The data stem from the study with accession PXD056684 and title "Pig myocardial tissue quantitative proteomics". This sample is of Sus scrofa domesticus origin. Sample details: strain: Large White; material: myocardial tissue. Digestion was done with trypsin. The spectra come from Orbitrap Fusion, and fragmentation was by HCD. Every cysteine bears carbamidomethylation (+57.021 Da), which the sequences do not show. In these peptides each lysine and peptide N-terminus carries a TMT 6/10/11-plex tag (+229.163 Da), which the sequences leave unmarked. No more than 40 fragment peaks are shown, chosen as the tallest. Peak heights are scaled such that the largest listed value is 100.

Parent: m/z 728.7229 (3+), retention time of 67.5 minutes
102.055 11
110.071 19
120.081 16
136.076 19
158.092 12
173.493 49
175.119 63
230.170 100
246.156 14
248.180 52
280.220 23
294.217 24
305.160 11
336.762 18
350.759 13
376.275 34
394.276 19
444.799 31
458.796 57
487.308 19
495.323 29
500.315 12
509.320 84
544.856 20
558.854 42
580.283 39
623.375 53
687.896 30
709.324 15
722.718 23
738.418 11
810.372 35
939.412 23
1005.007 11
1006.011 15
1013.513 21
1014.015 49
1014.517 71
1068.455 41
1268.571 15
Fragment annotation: 175.119 = y1 +R; 580.283 = y5; 709.324 = y6 +E; 810.372 = y7 +T; 939.412 = y8 +E; 1068.455 = y9 +E; 1268.571 = y11 +TV; 294.217 = b1 2+ +K; 350.759 = b2 2+ +L; 394.276 = b3 2+ +S; 458.796 = b4 2+ +E; 509.320 = b5 2+ +T; 558.854 = b6 2+ +V; 623.375 = b7 2+ +E; 687.896 = b8 2+ +E; 738.418 = b9 2+ +T; 158.092 = y1-NH3; 305.160 = y2-NH3; 500.315 = b5-H2O 2+; 722.718 = precursor-H2O 3+; 102.055 = immonium E; 120.081 = immonium F; 230.170 = cleaved tag
Best hit: KLSETVEETEGNSFR (prob. 99%)
Mods: only the fixed ones | Chemical formula: C88[13C]8H156N22[15N]2O33 | Monoisotopic mass: 2183.1476 Da | Share of listed intensity explained: 60% | Bonds covered: 11 of 14 | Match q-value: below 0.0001